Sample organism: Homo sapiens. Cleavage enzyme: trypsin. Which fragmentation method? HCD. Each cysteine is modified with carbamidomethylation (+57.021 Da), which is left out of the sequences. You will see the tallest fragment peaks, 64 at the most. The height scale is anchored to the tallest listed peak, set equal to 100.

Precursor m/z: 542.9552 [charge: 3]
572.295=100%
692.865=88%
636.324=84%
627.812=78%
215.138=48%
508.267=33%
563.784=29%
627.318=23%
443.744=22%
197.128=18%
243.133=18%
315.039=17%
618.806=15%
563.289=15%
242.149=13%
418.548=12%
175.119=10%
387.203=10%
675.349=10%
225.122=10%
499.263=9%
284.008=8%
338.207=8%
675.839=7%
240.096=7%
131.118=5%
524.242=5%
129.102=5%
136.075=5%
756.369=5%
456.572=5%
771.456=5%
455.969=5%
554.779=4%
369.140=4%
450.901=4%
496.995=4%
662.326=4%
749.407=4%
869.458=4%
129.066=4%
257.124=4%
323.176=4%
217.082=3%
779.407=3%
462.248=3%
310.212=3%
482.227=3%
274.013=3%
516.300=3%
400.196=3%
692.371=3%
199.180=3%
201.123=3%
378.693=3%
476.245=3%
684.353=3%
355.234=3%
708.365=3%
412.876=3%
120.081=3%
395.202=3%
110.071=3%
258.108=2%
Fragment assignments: 175.12 (y1), 516.30 (y4), 323.18 (y5^2), 387.20 (y6^2), 443.74 (y7^2), 508.27 (y8^2), 572.30 (y9^2), 636.32 (y10^2), 692.87 (y11^2), 462.25 (y11^3), 749.41 (y12^2), 243.13 (b2), 756.37 (y6-17), 378.69 (y6-17^2), 869.46 (y7-17), 499.26 (y8-18^2), 563.29 (y9-18^2), 563.78 (y9-17^2), 627.32 (y10-18^2), 627.81 (y10-17^2), 684.35 (y11-17^2), 225.12 (b2-18), 338.21 (b3-18), 215.14 (a2), 242.15 (internal LQ), 257.12 (internal QQ), 258.11 (internal QQ(deam)), 355.23 (internal LLQ)
Candidate: ELLQQQ(deam)LQEANRR 0.95
Calculated monoisotopic mass: 1625.8485 Da
Precursor mass error: -2.9 ppm
Intensity explained: 76%
Bond coverage: 10 of 12
Taxon: Homo sapiens
Precursor neutral mass: 1625.844 Da
Order not fixed by the main ion series: A10-R12